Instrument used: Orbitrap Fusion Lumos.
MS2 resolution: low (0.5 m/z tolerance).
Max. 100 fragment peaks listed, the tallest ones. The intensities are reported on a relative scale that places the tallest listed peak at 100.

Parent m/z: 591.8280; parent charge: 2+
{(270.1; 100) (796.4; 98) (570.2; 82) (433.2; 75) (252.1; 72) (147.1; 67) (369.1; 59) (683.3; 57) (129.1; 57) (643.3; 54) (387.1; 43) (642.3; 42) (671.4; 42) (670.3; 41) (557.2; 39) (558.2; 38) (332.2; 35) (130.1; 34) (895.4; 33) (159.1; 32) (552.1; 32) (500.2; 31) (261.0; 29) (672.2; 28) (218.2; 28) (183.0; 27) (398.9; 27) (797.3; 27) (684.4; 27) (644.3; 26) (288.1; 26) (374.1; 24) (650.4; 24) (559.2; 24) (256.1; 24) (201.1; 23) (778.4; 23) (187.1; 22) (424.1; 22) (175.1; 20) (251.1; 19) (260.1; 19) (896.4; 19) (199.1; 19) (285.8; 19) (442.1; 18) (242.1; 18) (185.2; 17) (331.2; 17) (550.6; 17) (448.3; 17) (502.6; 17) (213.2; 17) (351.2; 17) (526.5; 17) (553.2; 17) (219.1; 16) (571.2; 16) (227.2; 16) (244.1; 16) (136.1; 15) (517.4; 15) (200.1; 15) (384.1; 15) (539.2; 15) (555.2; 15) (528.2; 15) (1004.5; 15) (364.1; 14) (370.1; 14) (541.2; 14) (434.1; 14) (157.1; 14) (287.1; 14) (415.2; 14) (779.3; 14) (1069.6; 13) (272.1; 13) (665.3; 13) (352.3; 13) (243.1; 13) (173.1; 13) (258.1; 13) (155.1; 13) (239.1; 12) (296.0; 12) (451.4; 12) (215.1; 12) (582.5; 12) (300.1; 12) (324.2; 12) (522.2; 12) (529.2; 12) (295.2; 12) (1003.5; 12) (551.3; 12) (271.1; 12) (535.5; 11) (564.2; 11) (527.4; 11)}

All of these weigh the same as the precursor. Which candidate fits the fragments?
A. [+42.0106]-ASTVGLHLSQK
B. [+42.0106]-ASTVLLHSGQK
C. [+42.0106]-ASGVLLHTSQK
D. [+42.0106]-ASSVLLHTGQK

Answer D: [+42.0106]-ASSVLLHTGQK. Match counts for b and y ions: 5 for A, 5 for B, 5 for C and 16 for D.

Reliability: 99%
Identified fragments: y(1) +K 147.1 | y(3) +GQ 332.2 | y(4) +T 433.2 | y(5) +H 570.2 | y(6) +L 683.3 | y(7) +L 796.4 | y(7) 2+ 398.9 | y(8) +V 895.4 | y(8) 2+ 448.3 | y(10) +SS 1069.6 | y(10) 2+ 535.5 | b(2) +[+42.0106]-AS 201.1 | b(3) +S 288.1 | b(4) +V 387.1 | b(5) +L 500.2 | y(1)-H2O 129.1 | y(2)-NH3 258.1 | y(4)-H2O 415.2 | y(6)-H2O 665.3 | y(7)-H2O 778.4 | b(2)-H2O 183.0 | b(3)-H2O 270.1 | b(4)-H2O 369.1 | a(2) 173.1 | a(3) 260.1 | b(4)-H2O isotope 370.1 | y(4) isotope 434.1 | y(5) isotope 571.2 | y(6) isotope 684.4 | y(7)-H2O isotope 779.3 | y(7) isotope 797.3 | y(8) isotope 896.4